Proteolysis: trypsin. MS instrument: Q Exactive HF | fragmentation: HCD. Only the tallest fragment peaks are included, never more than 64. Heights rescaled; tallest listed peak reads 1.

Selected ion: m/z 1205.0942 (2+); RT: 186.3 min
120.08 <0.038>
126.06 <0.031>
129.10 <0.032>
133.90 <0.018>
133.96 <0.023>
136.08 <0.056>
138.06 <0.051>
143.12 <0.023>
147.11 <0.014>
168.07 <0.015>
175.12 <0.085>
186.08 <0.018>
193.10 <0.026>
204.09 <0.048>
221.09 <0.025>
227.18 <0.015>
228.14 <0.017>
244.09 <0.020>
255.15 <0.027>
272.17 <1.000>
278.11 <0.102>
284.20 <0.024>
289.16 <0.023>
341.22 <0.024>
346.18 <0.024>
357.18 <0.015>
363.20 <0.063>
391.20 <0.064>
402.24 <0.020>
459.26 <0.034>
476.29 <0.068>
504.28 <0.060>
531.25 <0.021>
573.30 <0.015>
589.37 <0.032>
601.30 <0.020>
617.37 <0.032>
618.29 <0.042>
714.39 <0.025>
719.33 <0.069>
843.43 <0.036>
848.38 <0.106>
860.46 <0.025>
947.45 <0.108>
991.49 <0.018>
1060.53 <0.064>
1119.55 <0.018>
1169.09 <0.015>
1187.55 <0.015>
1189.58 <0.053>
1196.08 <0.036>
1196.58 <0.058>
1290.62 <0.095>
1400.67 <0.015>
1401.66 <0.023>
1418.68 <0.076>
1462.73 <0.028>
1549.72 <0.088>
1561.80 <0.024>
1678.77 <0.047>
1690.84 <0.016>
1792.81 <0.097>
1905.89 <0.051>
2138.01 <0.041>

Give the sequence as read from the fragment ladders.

The neutral mass calculated from the precursor m/z 1205.0942 and charge 2+ is 2408.174 Da.

Reading the y ions from the C-terminus, with water plus a proton (19.018) as the start:
y1 175.12: +156.10 = R
y2 272.17: +97.05 = P
y ion 531.25: +259.08 = a gap (could be C(+57.02) + V, or M + Q, in either order)
y ion 618.29: +87.04 = S
y ion 719.33: +101.04 = T
y ion 848.38: +129.05 = E
y ion 947.45: +99.07 = V
y ion 1060.53: +113.08 = L/I
y ion 1189.58: +129.05 = E
y ion 1290.62: +101.04 = T
y ion 1418.68: +128.06 = Q
y ion 1549.72: +131.04 = M
y ion 1678.77: +129.05 = E
y ion 1792.81: +114.04 = N
y ion 1905.89: +113.08 = L/I
Step from the final y ion to the whole peptide (MH+): 503.29 = a gap, not read here

b series, read from the N-terminus, starting from a proton (1.007):
b2 221.09: +220.08 = a gap (could be G + Y, in either order)
b3 278.11: +57.02 = G
b4 391.20: +113.09 = L/I
b5 504.28: +113.08 = L/I
b6 617.37: +113.09 = L/I
b8 860.46: +243.09 = a gap (could be D + Q, or E + N, or G + W, in either order)
b9 991.49: +131.03 = M
b10 1119.55: +128.06 = Q
b ion 1462.73: +343.18 = a gap, not read here
b ion 1561.80: +99.07 = V
b ion 1690.84: +129.04 = E
b ion 2138.01: +447.17 = a gap, not read here
From the last b ion to the whole peptide (MH+ - H2O): 253.16 = a gap (could be P + R, in either order)

These steps get as far as <gap 220.08>GLLLNEMQTELVETS<gap 259.08>PR, leaving the gaps open. Any L could be I.

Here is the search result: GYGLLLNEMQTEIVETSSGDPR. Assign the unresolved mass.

GY accounts for the 220.08 gap (calc. 220.085).
SGD accounts for the 259.08 gap (calc. 259.080).
The whole peptide comes to 2408.153 Da, against 2408.174 measured.

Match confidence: high
Peak identities:
* 136.08 = Y immonium
* 175.12 = y1
* 193.10 = a2
* 221.09 = b2
* 227.18 = int(LL)
* 228.14 = int(LN)
* 244.09 = int(NE)
* 255.15 = y2-NH3
* 272.17 = y2
* 278.11 = b3
* 284.20 = int(GLL)
* 341.22 = int(LLN)
* 357.18 = int(LNE)
* 363.20 = a4
* 391.20 = b4
* 476.29 = a5
* 504.28 = b5
* 531.25 = y5
* 589.37 = a6
* 617.37 = b6
* 618.29 = y6
* 714.39 = b7-NH3
* 719.33 = y7
* 843.43 = b8-NH3
* 848.38 = y8
* 860.46 = b8
* 947.45 = y9
* 991.49 = b9
* 1060.53 = y10
* 1119.55 = b10
* 1189.58 = y11
* 1196.08 = prec-H2O++
* 1196.58 = prec-NH3++
* 1290.62 = y12
* 1400.67 = y13-H2O
* 1401.66 = y13-NH3
* 1418.68 = y13
* 1462.73 = b13
* 1549.72 = y14
* 1561.80 = b14
* 1678.77 = y15
* 1690.84 = b15
* 1792.81 = y16
* 1905.89 = y17
* 2138.01 = b20